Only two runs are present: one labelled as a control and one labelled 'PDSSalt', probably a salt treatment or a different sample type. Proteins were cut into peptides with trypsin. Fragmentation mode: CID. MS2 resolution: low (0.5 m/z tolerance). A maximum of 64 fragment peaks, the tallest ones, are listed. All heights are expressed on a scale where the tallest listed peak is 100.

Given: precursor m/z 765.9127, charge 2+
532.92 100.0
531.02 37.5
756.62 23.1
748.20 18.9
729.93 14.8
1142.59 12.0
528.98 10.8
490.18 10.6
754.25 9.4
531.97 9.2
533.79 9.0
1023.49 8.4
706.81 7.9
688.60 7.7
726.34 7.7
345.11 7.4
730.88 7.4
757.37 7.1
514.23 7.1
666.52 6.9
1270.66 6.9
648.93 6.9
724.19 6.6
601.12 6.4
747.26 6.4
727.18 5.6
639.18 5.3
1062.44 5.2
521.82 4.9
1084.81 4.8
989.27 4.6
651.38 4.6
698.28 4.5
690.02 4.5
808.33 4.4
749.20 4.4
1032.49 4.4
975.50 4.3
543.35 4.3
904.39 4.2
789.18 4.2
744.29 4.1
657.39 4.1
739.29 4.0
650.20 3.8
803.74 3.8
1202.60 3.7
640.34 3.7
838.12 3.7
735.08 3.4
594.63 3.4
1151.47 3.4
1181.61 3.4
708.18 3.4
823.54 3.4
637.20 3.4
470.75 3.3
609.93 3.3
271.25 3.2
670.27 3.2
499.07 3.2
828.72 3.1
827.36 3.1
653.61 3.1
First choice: (+42.01)-MILGGLVDSLTGANK (confidence 99%)
Mass error: -1.0 ppm
Explained intensity: 18%
Bond coverage: 6 of 14
Precursor neutral mass: 1529.811 Da
Order taken from the database: M1-G5, D8-L10, G12-A13, N14-K15
Annotated peaks:
- 490.18: y5
- 514.23: b5
- 528.98: y11-H2O++
- 726.34: b7
- 756.62: precursor-H2O++
- 904.39: y9
- 1023.49: b10-H2O
- 1142.59: b11
- 1181.61: b12-H2O
- 1270.66: b13